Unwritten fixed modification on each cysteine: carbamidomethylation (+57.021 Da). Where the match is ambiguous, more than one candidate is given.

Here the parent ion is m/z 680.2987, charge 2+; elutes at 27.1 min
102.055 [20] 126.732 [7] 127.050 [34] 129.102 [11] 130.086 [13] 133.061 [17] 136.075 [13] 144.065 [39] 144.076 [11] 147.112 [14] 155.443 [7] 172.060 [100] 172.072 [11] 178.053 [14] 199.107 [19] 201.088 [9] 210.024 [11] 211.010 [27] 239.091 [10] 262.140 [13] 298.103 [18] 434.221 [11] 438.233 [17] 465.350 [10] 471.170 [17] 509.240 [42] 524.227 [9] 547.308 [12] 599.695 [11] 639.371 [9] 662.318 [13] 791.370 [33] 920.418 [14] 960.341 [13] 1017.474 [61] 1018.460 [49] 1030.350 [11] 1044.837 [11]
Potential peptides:
1. [+42.0106]-EGNPEEDLTADK	99%
Modifications: acetylation on the N-terminus; Formula: C55H86N14O26; Calculated mass: 1358.5838 Da; Mass error: -0.7 ppm; Share of listed intensity explained: 57%; Bonds covered: 8 of 11; From protein: Macrophage-capping protein (CAPG, P40121); Species: Homo sapiens; Neutral mass: 1358.583 Da; Order taken from the database: G2-N3, E6-D7, T9-A10
Fragment assignments: [(102.055, "imm(E)"), (129.102, "y1-H2O"), (130.086, "y1-NH3"), (144.065, "a1"), (144.076, "internal GN-CO"), (147.112, "y1"), (172.060, "b1"), (172.072, "internal GN"), (201.088, "a2"), (262.140, "y2"), (434.221, "y4"), (471.170, "internal PEED"), (509.240, "y9^2+"), (547.308, "y5"), (791.370, "y7"), (920.418, "y8"), (1017.474, "y9")]

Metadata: Biological source: Homo sapiens. Post-mortem brain tissue from a person with dementia was separated by ultracentrifugation into soluble and aggregated (amyloidal plaque) protein fractions to profile their proteomes and protein deamidation. Tryptic peptides of each preparation were fractionated by ERLIC and each fraction analysed by LC-MS/MS. The digestion used trypsin. Fragmentation used: HCD.